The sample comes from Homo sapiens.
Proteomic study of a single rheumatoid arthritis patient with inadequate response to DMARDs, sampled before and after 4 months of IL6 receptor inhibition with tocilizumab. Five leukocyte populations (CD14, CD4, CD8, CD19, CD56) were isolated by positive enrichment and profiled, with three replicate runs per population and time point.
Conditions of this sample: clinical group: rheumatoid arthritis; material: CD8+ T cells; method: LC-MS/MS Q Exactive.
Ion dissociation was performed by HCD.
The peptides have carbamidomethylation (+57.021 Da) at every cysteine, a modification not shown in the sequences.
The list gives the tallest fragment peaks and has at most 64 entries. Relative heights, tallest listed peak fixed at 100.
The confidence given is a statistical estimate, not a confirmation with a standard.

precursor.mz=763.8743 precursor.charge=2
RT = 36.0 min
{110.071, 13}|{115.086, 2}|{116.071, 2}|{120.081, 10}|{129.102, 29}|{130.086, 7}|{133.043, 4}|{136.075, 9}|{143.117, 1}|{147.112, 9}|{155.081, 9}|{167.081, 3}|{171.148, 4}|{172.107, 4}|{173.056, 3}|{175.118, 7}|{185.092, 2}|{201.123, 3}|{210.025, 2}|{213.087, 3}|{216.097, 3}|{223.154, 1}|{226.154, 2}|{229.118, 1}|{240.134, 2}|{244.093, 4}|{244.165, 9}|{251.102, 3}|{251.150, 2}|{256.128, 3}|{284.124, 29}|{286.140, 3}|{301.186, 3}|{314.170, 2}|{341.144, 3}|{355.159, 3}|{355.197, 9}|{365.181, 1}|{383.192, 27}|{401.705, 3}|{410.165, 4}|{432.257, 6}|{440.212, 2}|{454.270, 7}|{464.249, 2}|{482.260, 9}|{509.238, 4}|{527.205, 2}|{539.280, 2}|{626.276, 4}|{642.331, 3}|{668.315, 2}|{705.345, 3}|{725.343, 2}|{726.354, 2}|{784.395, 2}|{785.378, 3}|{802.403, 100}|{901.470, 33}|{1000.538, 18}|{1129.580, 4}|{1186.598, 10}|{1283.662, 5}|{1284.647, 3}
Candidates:
* GDAPGEVVPSGESGLR	secure
Mods: none
Species: Homo sapiens
Neutral mass: 1525.734 Da
Stretches of unproven order: G1-D2, S10-E12, S13-L15
Matched peaks:
y1 +R: 175.118
y4 +SGL: 432.257
y7 +SGE: 705.345
y8 +P: 802.403
y8++: 401.705
y9 +V: 901.470
y10 +V: 1000.538
y11 +E: 1129.580
y12 +G: 1186.598
y13 +P: 1283.662
y13++: 642.331
b2 +GD: 173.056
b3 +A: 244.093
b4 +P: 341.144
b6 +GE: 527.205
b7 +V: 626.276
b8 +V: 725.343
y8-H2O: 784.395
y8-NH3: 785.378
y15-H2O++: 726.354
a3: 216.097
int PG: 155.081
int PS-H2O: 167.081
int PS: 185.092
int EV-CO: 201.123
int EV: 229.118
int DAP: 284.124
int GEV: 286.140
int APGE: 355.159
int PGEV: 383.192
int PGEVV: 482.260